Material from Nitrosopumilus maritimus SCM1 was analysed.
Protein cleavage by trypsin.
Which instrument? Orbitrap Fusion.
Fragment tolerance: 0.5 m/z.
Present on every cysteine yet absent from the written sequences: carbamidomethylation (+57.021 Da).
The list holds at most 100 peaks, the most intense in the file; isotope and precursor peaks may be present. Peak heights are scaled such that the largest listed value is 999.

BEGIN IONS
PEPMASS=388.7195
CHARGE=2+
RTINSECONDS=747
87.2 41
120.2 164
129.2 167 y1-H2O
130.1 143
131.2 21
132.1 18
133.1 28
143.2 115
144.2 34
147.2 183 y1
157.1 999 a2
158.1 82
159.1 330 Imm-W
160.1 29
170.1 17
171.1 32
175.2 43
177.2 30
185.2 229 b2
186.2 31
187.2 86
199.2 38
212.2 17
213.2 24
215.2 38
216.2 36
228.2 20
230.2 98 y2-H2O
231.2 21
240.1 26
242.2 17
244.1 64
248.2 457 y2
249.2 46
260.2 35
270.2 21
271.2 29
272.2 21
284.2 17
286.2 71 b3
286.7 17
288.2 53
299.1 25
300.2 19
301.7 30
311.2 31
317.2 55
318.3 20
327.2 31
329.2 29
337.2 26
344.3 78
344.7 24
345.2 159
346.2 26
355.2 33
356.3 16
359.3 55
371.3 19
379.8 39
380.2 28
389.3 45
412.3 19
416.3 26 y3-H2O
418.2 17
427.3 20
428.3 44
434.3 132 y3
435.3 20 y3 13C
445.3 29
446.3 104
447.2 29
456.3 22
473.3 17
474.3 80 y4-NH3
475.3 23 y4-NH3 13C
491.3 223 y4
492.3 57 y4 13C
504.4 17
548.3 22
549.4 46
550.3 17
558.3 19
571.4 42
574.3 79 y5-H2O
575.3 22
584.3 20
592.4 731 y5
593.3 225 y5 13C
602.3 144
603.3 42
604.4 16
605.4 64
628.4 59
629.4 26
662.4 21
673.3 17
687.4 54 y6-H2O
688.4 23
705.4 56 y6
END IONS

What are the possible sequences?
ALTGWTK (prob. 99%)